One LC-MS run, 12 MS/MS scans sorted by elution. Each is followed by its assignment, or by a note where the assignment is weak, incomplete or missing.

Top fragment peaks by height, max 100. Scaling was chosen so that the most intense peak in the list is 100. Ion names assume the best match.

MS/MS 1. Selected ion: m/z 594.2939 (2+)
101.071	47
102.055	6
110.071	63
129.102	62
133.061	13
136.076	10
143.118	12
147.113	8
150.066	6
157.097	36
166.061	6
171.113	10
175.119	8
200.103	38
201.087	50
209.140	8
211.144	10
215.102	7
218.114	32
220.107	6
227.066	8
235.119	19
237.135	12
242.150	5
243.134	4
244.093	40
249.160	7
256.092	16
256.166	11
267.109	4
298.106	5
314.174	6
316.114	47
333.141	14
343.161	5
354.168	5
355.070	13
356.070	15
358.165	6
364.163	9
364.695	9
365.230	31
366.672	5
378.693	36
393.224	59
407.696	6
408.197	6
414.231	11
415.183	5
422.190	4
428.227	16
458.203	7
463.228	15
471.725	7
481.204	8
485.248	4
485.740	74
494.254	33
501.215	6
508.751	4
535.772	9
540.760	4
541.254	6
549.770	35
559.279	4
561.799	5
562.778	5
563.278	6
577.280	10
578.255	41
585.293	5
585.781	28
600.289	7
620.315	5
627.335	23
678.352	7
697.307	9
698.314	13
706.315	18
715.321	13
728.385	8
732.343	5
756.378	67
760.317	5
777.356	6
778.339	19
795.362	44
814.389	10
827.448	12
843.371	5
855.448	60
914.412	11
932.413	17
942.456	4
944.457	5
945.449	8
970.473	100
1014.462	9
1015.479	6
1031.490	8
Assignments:
y_2 +QA 218.11
y_3 +D 333.14
y_6 +HEV 698.31
y_7 +P 795.36
y_8 +H 932.41
y_9 +V 1031.49
b_2 +GV 157.10
b_3 +V 256.17
b_4 +H 393.22
b_6 +PH 627.34
b_6++ 314.17
b_7 +E 756.38
b_7++ 378.69
b_8 +V 855.45
b_8++ 428.23
b_9 +D 970.47
b_9++ 485.74
b_10++ +Q 549.77
y_2-H2O 200.10
y_2-NH3 201.09
y_3-NH3 316.11
y_4-NH3 415.18
y_7-H2O 777.36
y_7-NH3 778.34
y_8-H2O 914.41
y_8-NH3++ 458.20
y_9-NH3 1014.46
b_10-H2O++ 540.76
b_10-NH3++ 541.25
a_2 129.10
a_4 365.23
a_7 728.39
a_8 827.45
prec-H2O++ 585.29
prec-NH3++ 585.78
int. VH-CO 209.14
int. VD 215.10
int. HP 235.12
int. VH 237.14
int. DQ 244.09
int. HE 267.11
int. VDQ 343.16
int. PHE 364.16
int. PHEV 463.23
int. HEVD 481.20
int. PHEVD 578.26
int. PHEVDQ 706.32
immonium Q 101.07
immonium E 102.06
immonium H 110.07
Best candidate: GVVHPHEVDQA (prob. 0.99)
PTMs: none; Elemental formula: C51H78N16O17; Precursor error: +0.1 ppm; Neutral mass: 1186.573 Da

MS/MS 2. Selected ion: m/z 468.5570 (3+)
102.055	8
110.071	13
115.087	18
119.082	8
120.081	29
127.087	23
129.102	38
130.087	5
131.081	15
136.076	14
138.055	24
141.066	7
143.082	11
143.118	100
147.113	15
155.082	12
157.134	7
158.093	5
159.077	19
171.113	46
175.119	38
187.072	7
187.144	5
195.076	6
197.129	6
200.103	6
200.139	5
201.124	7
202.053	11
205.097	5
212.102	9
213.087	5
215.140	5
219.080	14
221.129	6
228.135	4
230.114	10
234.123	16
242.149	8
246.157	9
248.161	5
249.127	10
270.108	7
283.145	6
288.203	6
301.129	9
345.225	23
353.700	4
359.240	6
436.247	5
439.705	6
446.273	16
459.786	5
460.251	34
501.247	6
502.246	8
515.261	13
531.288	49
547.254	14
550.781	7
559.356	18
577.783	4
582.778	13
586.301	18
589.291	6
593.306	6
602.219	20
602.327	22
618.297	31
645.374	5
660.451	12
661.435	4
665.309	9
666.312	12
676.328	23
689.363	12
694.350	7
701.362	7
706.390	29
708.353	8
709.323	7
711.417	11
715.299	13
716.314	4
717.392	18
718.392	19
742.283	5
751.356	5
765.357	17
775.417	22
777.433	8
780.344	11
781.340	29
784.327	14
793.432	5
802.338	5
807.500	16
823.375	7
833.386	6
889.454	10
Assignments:
y_1 +R 175.12
y_2 +A 246.16
y_3 +V 345.23
y_4 +D 460.25
y_5 +A 531.29
y_6 +A 602.33
y_7 +S 689.36
b_2 +YH 301.13
b_5 +EGD 602.22
b_6 +I 715.30
b_7 +S 802.34
y_1-NH3 158.09
b_7-H2O 784.33
int. SAA-H2O 212.10
int. SAA 230.11
immonium E 102.06
immonium H 110.07
immonium Y 136.08
Best candidate: YHEGDISAADVAR (prob. 0.99)
PTMs: none; Elemental formula: C59H90N18O22; Precursor error: +1.0 ppm; Neutral mass: 1402.649 Da

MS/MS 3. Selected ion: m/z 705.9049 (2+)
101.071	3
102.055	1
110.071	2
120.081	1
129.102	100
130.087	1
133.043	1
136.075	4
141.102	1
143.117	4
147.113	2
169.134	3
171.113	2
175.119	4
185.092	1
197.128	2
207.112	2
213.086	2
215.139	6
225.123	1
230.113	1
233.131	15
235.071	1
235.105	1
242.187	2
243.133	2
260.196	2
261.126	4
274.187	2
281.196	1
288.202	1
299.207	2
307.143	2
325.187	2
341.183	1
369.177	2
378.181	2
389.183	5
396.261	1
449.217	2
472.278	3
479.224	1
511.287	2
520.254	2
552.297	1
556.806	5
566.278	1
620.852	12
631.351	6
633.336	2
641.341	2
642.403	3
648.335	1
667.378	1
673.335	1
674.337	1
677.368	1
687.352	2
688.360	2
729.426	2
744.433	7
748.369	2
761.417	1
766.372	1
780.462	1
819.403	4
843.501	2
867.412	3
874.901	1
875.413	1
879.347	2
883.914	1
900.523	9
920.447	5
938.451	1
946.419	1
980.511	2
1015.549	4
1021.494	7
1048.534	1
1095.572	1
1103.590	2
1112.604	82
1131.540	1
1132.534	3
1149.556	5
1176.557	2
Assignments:
y_1 +R 175.12
y_2 +V 274.19
y_6 631.35
y_7 +I 744.43
y_8 +V 843.50
y_9 +G 900.52
y_10 +D 1015.55
y_11 +P 1112.60
y_11++ 556.81
y_12++ +K 620.85
b_2 +GL 171.11
b_3 +K 299.21
b_4 +P 396.26
b_5 +D 511.29
b_7 +GV 667.38
b_8 +I 780.46
y_11-NH3 1095.57
b_3-H2O 281.20
b_7-H2O++ 325.19
a_2 143.12
int. KPD 341.18
int. PDGV 369.18
immonium Q 101.07
Best candidate: GLKPDGVIGQATVR (prob. 0.99)
PTMs: none; Elemental formula: C61H107N19O19; Precursor error: -2.7 ppm; Neutral mass: 1409.795 Da

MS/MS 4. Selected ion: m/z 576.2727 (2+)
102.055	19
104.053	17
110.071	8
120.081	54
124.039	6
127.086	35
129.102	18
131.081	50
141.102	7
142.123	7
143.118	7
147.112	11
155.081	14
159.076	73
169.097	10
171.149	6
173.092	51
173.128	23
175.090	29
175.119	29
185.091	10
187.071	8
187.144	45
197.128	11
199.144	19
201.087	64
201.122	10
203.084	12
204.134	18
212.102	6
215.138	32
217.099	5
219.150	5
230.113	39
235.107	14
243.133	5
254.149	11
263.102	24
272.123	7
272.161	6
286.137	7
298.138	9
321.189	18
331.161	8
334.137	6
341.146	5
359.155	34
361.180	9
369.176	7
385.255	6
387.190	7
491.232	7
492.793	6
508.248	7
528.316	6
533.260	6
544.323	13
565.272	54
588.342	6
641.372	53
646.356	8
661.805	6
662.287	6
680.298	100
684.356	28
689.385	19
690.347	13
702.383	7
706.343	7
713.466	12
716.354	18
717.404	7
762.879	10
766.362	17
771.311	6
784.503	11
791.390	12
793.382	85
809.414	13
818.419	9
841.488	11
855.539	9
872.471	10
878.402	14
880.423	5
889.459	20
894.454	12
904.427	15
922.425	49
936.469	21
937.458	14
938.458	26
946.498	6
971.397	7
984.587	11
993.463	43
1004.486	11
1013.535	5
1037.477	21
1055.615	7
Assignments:
y_1 +R 175.12
y_3 +AD 361.18
y_4 +F 508.25
y_5 +G 565.27
y_6 +D 680.30
y_7 +I 793.38
y_8 +E 922.43
y_9 +A 993.46
b_2 +SA 159.08
b_3 +A 230.11
b_4 +E 359.16
y_6-H2O 662.29
b_3-H2O 212.10
b_4-H2O 341.15
a_2 131.08
a_4 331.16
int. AAE 272.12
int. IDG 286.14
immonium E 102.06
immonium F 120.08
Best candidate: SAAEIDGFADR (prob. 0.99)
PTMs: none; Elemental formula: C48H74N14O19; Precursor error: +4.7 ppm; Neutral mass: 1150.531 Da
Further peaks fit a co-eluting peptide: FDAETAEAIGK/2 at m/z 576.29, with y_1 147.11, y_2 204.13, b_2 263.10, b_3 334.14, y_7 689.39, y_8 818.42, y_9 889.46, y_10 1004.49

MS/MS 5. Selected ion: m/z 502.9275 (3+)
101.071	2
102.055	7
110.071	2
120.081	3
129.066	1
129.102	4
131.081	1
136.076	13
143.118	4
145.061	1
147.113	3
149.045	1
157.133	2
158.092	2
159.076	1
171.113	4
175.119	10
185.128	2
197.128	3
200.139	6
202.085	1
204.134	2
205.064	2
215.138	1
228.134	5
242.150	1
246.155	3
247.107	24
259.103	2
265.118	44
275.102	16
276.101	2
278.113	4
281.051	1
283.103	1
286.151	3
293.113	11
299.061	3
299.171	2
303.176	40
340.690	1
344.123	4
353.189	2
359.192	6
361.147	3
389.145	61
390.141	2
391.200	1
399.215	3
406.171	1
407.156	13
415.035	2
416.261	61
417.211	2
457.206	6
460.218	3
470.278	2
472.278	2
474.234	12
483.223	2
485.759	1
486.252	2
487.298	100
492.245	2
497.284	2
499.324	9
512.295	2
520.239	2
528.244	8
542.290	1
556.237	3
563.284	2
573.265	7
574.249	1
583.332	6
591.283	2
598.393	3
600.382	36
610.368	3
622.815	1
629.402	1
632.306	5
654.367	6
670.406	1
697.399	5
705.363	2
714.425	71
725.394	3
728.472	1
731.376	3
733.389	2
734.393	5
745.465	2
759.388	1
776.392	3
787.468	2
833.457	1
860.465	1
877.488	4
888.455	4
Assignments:
y_1 +K 147.11
y_3 +PD 359.19
y_4 +L 472.28
y_5 +C[+57.0215] 632.31
y_6 +V 731.38
b_5 542.29
b_6 +Y 705.36
b_7 +A 776.39
y_1-H2O 129.10
y_8-H2O++ 474.23
a_2 158.09
immonium Q 101.07
immonium Y 136.08
Best candidate: GQKLDYAVC[+57.0215]LPDK (prob. 0.90)
PTMs: carbamidomethylation on C9; Elemental formula: C66H107N17O21S; Precursor error: +3.9 ppm; Neutral mass: 1505.761 Da
Further peaks fit a co-eluting peptide: EYNLALGAR/2 at m/z 503.77, with y_1 175.12, y_2 246.16, b_2 293.11, y_3 303.18, b_3 407.16, y_4 416.26, y_5 487.30, b_4 520.24, y_6 600.38, y_7 714.43, y_8 877.49

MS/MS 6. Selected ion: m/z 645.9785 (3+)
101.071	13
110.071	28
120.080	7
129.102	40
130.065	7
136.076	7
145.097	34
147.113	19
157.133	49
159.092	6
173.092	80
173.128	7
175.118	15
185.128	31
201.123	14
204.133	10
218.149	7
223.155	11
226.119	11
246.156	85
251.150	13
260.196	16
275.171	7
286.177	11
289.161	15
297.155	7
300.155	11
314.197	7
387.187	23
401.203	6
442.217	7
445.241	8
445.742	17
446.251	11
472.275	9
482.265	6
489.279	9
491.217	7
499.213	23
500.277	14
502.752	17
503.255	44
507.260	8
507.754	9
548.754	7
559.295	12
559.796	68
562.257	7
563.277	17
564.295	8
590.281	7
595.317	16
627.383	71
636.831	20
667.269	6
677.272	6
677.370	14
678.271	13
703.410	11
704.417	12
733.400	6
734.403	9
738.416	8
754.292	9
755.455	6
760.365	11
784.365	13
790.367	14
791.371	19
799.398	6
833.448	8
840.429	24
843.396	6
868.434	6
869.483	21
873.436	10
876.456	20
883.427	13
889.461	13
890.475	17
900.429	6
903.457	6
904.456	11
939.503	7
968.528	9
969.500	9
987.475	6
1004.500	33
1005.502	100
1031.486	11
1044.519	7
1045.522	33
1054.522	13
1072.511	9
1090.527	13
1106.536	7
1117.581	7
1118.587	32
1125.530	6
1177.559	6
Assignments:
y_1 +K 147.11
y_2 +G 204.13
y_3 +A 275.17
y_5 +TM 507.26
y_7 +GI 677.37
y_8 +Y 840.43
y_9 +V 939.50
y_10 +D 1054.52
y_16++ 843.40
b_2 +HL 251.15
b_6 667.27
b_7 +S 754.29
b_9++ +KD 499.21
b_10++ +V 548.75
y_1-H2O 129.10
a_2 223.16
immonium H 110.07
immonium Y 136.08
Best candidate: HLDDDASKDVYGITMAGK (prob. 0.90)
PTMs: none; Elemental formula: C82H130N22O30S; Precursor error: +4.8 ppm; Neutral mass: 1934.914 Da

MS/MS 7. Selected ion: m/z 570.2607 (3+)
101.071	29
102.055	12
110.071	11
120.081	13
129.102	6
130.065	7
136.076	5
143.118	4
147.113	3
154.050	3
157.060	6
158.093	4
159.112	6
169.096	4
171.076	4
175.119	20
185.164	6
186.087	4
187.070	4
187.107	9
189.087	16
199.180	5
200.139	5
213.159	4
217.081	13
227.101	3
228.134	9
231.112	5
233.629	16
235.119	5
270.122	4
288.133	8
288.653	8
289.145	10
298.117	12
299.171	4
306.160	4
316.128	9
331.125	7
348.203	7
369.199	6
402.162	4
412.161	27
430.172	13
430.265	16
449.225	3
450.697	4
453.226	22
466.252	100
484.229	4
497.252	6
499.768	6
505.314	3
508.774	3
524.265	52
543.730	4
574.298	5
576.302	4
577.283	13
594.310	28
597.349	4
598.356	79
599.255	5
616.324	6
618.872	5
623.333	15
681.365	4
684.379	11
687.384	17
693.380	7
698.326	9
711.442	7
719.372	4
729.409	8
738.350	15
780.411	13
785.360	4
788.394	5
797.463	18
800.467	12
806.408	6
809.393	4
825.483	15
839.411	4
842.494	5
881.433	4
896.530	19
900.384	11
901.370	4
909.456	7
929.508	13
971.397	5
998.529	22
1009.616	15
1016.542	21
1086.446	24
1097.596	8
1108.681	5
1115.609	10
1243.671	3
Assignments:
y_1 +R 175.12
y_2 +M 306.16
y_3 +F 453.23
y_4 +A 524.27
y_5 +V 623.33
y_6 +D 738.35
y_7 +A 809.39
b_5 484.23
b_6 +D 599.26
b_7 +V 698.33
b_8 +S 785.36
b_9 +D 900.38
b_9++ 450.70
b_11 +AD 1086.45
b_11++ 543.73
y_1-NH3 158.09
a_2 101.07
int. VAFM 449.23
immonium H 110.07
immonium F 120.08
Best candidate: AGFAHDVSDADVAFMR (prob. 0.99)
PTMs: none; Elemental formula: C74H109N21O24S; Precursor error: -4.2 ppm; Neutral mass: 1707.760 Da
Further peaks fit a co-eluting peptide: SENAAGAVIVISSHVVR/3 at m/z 570.31, with b_2 217.08, b_3 331.13, b_4 402.16, y_5 597.35, y_6 684.38, y_7 797.46, y_8 896.53, y_9 1009.62, y_10 1108.68

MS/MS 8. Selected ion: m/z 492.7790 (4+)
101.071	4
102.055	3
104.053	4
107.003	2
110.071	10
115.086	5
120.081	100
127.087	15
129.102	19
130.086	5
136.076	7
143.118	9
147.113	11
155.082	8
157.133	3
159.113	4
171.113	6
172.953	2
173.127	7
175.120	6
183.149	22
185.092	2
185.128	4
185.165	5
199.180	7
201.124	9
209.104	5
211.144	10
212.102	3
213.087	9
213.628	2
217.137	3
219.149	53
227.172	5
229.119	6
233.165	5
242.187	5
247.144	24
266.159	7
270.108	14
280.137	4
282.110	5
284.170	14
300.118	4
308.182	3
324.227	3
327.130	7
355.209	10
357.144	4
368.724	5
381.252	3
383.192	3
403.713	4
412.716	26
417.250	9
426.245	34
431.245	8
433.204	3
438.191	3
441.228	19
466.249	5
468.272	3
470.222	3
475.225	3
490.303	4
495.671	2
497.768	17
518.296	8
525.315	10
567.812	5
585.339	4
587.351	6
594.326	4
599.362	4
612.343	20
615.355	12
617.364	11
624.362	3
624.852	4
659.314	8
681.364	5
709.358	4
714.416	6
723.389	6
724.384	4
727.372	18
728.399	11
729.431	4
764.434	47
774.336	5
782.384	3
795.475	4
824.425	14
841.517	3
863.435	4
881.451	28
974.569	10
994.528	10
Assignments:
y_1 +K 147.11
y_2 +H 284.17
y_3 +A 355.21
y_4 +A 426.25
y_4++ 213.63
y_5 +V 525.32
y_6 +S 612.34
y_7 +D 727.37
y_8 +P 824.43
y_8++ 412.72
y_9 +G 881.45
y_9++ 441.23
y_10 +L 994.53
y_10++ 497.77
b_2 +FV 247.14
b_5 +LKE 617.36
b_6 +F 764.43
b_7++ +P 431.25
b_8 +I 974.57
y_1-H2O 129.10
y_1-NH3 130.09
y_2-H2O 266.16
y_7-H2O 709.36
y_8-H2O++ 403.71
y_9-H2O 863.44
a_2 219.15
int. GP-CO 127.09
int. LG-CO 143.12
int. GP 155.08
int. LG 171.11
int. PI-CO 183.15
int. PD-CO 185.09
int. AH 209.10
int. PI 211.14
int. PD 213.09
int. LK 242.19
int. GPD 270.11
int. PDS-H2O 282.11
int. PDS 300.12
int. PIL 324.23
int. PILG 381.25
int. LGPD 383.19
int. PDSVA 470.22
int. LKEF 518.30
immonium E 102.06
immonium H 110.07
immonium F 120.08
Best candidate: FVLKEFPILGPDSVAAHK (prob. 0.99)
PTMs: none; Elemental formula: C94H146N22O24; Precursor error: -0.6 ppm; Neutral mass: 1967.087 Da

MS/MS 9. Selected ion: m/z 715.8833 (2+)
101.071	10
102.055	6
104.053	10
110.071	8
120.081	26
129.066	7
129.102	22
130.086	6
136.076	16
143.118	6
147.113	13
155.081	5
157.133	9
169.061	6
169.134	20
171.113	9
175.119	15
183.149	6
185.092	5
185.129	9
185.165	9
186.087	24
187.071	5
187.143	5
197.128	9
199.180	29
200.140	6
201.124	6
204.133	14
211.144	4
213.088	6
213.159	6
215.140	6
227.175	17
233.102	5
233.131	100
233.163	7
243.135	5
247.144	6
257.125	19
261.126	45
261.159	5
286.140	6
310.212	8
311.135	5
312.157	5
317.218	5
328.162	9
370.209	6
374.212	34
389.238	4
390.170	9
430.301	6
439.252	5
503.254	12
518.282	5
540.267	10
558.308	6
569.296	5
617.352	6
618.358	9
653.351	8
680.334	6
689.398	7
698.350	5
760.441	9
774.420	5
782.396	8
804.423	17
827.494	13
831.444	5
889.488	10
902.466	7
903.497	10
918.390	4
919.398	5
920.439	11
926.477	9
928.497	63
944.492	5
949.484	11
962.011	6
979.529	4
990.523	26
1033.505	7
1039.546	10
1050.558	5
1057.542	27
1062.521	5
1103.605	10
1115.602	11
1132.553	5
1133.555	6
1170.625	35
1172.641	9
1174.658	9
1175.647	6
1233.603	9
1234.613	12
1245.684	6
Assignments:
y_1 +K 147.11
y_2 +G 204.13
y_3 +I 317.22
y_4 +L 430.30
y_6 +GM 618.36
y_7 +A 689.40
y_8 +A 760.44
y_9 +E 889.49
y_10 +T 990.52
y_11 +L 1103.61
y_12 +A 1174.66
y_13 +A 1245.68
b_2 +GQ 186.09
b_3 +A 257.13
b_4 +A 328.16
y_1-H2O 129.10
y_1-NH3 130.09
b_2-NH3 169.06
b_4-NH3 311.14
immonium Q 101.07
immonium E 102.06
immonium M 104.05
Best candidate: GQAALTEAAGMLIGK (prob. 0.65); GQAALTEAAGMLLGK (prob. 0.35)
Neutral mass: 1429.752 Da
Further peaks fit a co-eluting peptide: M[+15.9949]ILEPDVVEIEK/2 at m/z 715.88, with b_2 261.13, b_3 374.21, y_3 389.24, b_4 503.25, y_4 518.28, y_5 617.35, y_7 831.44, y_8 928.50, y_9 1057.54, y_10 1170.63

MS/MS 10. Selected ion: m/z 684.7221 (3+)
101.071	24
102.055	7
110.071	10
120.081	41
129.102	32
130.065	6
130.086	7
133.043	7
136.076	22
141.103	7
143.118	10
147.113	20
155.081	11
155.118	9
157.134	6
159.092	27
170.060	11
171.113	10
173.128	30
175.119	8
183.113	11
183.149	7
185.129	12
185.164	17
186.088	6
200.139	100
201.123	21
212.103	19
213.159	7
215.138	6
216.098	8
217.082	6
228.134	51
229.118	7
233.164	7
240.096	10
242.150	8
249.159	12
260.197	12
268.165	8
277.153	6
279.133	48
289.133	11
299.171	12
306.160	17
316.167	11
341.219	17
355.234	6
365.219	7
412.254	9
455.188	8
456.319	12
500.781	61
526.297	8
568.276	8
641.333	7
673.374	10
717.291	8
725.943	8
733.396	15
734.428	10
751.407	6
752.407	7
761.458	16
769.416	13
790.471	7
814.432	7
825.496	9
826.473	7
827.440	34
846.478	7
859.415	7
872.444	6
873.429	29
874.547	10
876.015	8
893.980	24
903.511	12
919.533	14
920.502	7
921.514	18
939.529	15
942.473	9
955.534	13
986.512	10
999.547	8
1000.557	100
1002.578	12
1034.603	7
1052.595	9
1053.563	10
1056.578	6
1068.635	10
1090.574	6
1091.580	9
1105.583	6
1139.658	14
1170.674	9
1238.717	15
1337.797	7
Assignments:
y_1 +K 147.11
y_6 733.40
y_7 +I 846.48
y_8 +G 903.51
y_9 +P 1000.56
y_9++ 500.78
y_11 +GI 1170.67
y_14++ +LAL 734.43
b_7 769.42
b_9 +LG 939.53
b_10 +I 1052.60
y_1-H2O 129.10
y_1-NH3 130.09
b_2-NH3 240.10
b_4-NH3 455.19
b_5-NH3 568.28
b_7-H2O 751.41
b_7-NH3 752.41
b_9-H2O 921.51
b_10-H2O 1034.60
a_1 101.07
a_3 316.17
int. ALG 242.15
int. GIP 268.17
int. QIL 355.23
immonium E 102.06
immonium F 120.08
Best candidate: QQSQILALGIPGIGFRPEK (prob. 0.99)
PTMs: none; Elemental formula: C93H154N26O26; Precursor error: -4.0 ppm; Neutral mass: 2051.144 Da
Further peaks fit a co-eluting peptide: NIIANPNC[+57.0215]STAQLVVALKPLHDFAK/4 at m/z 684.37, with b_2 228.13, b_3 341.22, y_3 365.22, b_4 412.25, b_5 526.30, y_7 827.44, y_8 955.53, y_10 1139.66, y_11 1238.72, y_12 1337.80

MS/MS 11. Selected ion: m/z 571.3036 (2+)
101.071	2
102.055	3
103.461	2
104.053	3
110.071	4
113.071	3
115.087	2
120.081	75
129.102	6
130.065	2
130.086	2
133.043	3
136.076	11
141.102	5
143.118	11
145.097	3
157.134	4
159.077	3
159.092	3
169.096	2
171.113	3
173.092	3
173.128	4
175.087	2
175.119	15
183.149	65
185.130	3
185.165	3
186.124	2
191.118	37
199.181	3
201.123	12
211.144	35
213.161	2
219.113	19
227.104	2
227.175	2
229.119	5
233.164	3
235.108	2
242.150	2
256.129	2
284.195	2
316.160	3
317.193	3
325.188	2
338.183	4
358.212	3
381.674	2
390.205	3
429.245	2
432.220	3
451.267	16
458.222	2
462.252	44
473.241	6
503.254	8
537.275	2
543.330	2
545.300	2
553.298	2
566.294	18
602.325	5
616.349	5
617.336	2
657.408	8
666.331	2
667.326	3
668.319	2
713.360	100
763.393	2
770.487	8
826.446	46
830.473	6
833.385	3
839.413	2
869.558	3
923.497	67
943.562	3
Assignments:
y_1 +R 175.12
y_2 +Y 338.18
y_3 +L 451.27
y_4 +D 566.29
y_5 +F 713.36
y_6 +L 826.45
y_7 +P 923.50
y_7++ 462.25
b_2 +FA 219.11
b_4 +PL 429.25
a_2 191.12
int. AP-CO 141.10
int. AP 169.10
int. PL-CO 183.15
int. DL-CO 201.12
int. PL 211.14
int. DL 229.12
int. PLF 358.21
int. PLFD 473.24
immonium F 120.08
immonium Y 136.08
Best candidate: FAPLFDLYR (prob. 0.99)
PTMs: none; Elemental formula: C57H80N12O13; Precursor error: -3.6 ppm; Neutral mass: 1140.593 Da

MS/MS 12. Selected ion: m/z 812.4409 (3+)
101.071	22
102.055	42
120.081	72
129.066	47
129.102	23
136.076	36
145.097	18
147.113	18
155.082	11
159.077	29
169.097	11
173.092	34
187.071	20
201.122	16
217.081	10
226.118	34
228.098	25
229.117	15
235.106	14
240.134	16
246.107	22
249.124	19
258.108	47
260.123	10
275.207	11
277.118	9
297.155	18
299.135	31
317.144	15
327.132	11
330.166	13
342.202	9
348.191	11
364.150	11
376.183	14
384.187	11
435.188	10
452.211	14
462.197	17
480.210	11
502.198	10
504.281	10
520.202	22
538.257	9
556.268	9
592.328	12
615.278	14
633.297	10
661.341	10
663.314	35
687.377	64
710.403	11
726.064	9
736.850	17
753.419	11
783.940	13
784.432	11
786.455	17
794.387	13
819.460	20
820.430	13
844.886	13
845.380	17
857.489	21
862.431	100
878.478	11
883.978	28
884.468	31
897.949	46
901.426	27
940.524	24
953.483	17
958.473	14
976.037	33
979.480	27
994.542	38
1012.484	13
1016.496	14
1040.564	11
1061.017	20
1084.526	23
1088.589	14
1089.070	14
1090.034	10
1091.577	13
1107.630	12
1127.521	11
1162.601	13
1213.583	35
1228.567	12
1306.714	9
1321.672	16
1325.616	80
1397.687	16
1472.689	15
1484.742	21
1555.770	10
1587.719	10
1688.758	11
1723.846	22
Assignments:
y_7 687.38
y_8 +V 786.46
y_9 +A 857.49
y_10 +H 994.54
y_11 +I 1107.63
y_13 +AQ 1306.71
y_14++ +L 710.40
y_15++ +F 783.94
y_16++ +A 819.46
y_17++ +E 883.98
y_18++ +L 940.52
y_19++ +A 976.04
y_21++ +PQ 1088.59
y_21+++ 726.06
b_2 +TA 173.09
b_3 +S 260.12
b_6 +PQA 556.27
b_10 1016.50
b_2-H2O 155.08
b_6-H2O 538.26
a_2 145.10
int. PQA 297.16
int. ASPQ 384.19
immonium Q 101.07
immonium E 102.06
immonium F 120.08
Best candidate: TASPQALEAFLAQIHAVPGVTGTR (prob. 0.99)
PTMs: none; Elemental formula: C108H175N31O33; Precursor error: +1.6 ppm; Neutral mass: 2434.301 Da
Further peaks fit a co-eluting peptide: AGEFDILTDFPTDQYEWMKK/3 at m/z 812.04, with b_2 129.07, y_1 147.11, b_3 258.11, y_2 275.21, b_5 520.20, y_4 592.33, y_7 1012.48, y_8 1127.52, y_9 1228.57, y_10 1325.62, y_11 1472.69, y_12 1587.72, y_13 1688.76

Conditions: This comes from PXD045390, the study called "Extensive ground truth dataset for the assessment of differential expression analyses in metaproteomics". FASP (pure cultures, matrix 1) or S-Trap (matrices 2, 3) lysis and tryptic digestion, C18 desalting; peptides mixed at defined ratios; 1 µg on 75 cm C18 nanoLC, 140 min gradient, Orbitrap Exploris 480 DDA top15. Cleavage enzyme: trypsin. How were the spectra acquired? On Orbitrap Exploris 480, using HCD.